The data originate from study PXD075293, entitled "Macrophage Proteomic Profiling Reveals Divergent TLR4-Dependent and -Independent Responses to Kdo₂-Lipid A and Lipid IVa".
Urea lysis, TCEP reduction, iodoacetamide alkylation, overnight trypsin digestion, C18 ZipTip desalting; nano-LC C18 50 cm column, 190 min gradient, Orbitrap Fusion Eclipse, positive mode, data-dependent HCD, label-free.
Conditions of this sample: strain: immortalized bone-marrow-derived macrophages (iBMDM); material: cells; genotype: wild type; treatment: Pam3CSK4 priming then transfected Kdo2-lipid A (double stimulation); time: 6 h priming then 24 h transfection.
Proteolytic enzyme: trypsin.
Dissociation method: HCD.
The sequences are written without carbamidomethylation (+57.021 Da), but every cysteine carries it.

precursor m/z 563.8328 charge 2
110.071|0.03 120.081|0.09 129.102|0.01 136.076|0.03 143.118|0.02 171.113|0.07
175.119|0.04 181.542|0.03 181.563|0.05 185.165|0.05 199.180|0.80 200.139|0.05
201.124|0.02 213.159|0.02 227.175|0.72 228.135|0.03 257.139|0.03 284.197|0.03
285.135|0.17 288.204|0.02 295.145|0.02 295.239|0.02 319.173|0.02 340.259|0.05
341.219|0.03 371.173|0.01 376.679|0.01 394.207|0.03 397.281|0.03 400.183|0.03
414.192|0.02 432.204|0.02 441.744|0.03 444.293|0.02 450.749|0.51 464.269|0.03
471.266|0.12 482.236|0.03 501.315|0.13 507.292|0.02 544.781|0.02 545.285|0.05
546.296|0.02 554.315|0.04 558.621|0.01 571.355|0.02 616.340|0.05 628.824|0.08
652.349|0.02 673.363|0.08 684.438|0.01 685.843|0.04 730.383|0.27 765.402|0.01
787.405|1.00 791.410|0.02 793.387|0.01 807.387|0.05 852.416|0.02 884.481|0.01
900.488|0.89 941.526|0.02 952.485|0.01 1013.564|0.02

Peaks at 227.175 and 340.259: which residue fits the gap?
For a gap of 113.084, the match is leucine or isoleucine (L/I), with residue mass 113.084.

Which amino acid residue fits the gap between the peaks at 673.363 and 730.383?
Observed 57.020, residue mass 57.021, matched to glycine (G).

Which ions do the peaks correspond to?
{"787.405": "y9", "900.488": "y10", "199.180": "a2", "227.175": "b2", "450.749": "y10^2", "730.383": "y8", "501.315": "y5", "673.363": "y7", "171.113": "internal IG", "340.259": "b3", "616.340": "y6", "185.165": "internal VL-CO", "175.119": "y1", "228.135": "internal IGG", "284.197": "internal IIG", "397.281": "b4", "441.744": "y10-H2O^2", "341.219": "internal IIGG", "394.207": "y9^2", "213.159": "internal VL", "143.118": "internal IG-CO", "507.292": "y11^2", "444.293": "y4", "288.204": "y2"}

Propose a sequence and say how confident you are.
1. LIIGGGDGGVLR | 99%

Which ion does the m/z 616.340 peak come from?
Ion: y6. m/z: 616.340. Corresponds to the last 6 residues (DGGVLR), charge 1+.

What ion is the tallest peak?
The identity of the m/z 787.405 peak is y9: the last 9 residues (GGGDGGVLR), charge 1+.

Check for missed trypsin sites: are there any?
None.

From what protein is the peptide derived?
Spermidine synthase (Srm, Q64674), residues 98 to 109.